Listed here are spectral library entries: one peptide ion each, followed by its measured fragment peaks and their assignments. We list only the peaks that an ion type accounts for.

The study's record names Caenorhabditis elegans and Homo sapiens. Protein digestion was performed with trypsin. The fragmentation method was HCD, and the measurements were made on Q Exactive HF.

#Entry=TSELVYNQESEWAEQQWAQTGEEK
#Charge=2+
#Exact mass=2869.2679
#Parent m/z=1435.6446
peak 243.134 18 [internal EL]
peak 258.145 19 [y2-H2O]
peak 276.156 30 [y2]
peak 300.119 58 [b3-H2O]
peak 318.129 83 [b3]
peak 330.165 23 [internal SEL]
peak 403.218 21 [a4]
peak 413.203 25 [b4-H2O]
peak 431.214 85 [b4]
peak 462.219 61 [y4]
peak 502.290 16 [a5]
peak 512.273 22 [b5-H2O]
peak 530.284 32 [b5]
peak 535.216 14 [internal YNQE]
peak 563.268 87 [y5]
peak 673.315 21 [y6-H2O]
peak 674.302 34 [y6-NH3]
peak 691.326 49 [y6]
peak 762.364 100 [y7]
peak 948.444 77 [y8]
peak 1059.476 23 [y9-NH3]
peak 1076.499 28 [y9]
peak 1187.536 22 [y10-NH3]
peak 1204.557 23 [y10]
peak 1333.601 38 [y11]
peak 1404.633 44 [y12]
peak 1405.641 56 [y12 13C]
peak 1590.719 34 [y13]
peak 1591.719 50 [y13 13C]
$$$$
Estimated confidence: 99%

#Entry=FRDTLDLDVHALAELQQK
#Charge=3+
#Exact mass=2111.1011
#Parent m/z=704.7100
peak 147.113 31 [y1]
peak 185.129 11 [internal AL]
peak 209.104 15 [internal HA]
peak 257.160 12 [y2-H2O]
peak 258.144 26 [y2-NH3]
peak 275.171 13 [y2]
peak 308.170 11 [b5-H2O++]
peak 386.204 12 [y3-NH3]
peak 516.314 11 [y4]
peak 519.292 17 [y9++]
peak 606.806 48 [b10++]
peak 642.325 47 [b11++]
peak 698.864 23 [b12++]
peak 716.397 13 [y6]
peak 734.385 22 [b13++]
peak 748.364 29 [b6]
peak 798.906 33 [b14++]
peak 900.515 24 [y8]
peak 976.475 100 [b8]
peak 1075.542 49 [b9]
$$$$
Estimated confidence: 99%

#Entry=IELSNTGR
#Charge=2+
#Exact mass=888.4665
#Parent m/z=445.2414
peak 84.045 4 [imm(E-H2O)]
peak 86.097 100 [imm(L/I)]
peak 87.056 2 [imm(N)]
peak 102.056 7 [imm(E)]
peak 175.119 7 [y1]
peak 215.139 35 [a2]
peak 243.134 20 [b2]
peak 447.233 3 [y4]
peak 534.263 9 [y5]
peak 647.347 21 [y6]
peak 758.381 3 [y7-H2O]
peak 776.387 10 [y7]
$$$$
Estimated confidence: 99%

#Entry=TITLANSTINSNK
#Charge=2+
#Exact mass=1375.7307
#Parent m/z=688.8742
peak 129.102 35 [y1-H2O]
peak 130.087 15 [y1-NH3]
peak 147.113 30 [y1]
peak 187.144 100 [a2]
peak 197.129 14 [b2-H2O]
peak 215.139 44 [b2]
peak 298.177 14 [b3-H2O]
peak 316.188 13 [b3]
peak 348.189 7 [y3]
peak 462.230 13 [y4]
peak 763.393 7 [y7]
peak 877.441 14 [y8]
peak 948.477 17 [y9]
peak 1162.615 12 [y11]
$$$$
Estimated confidence: 99%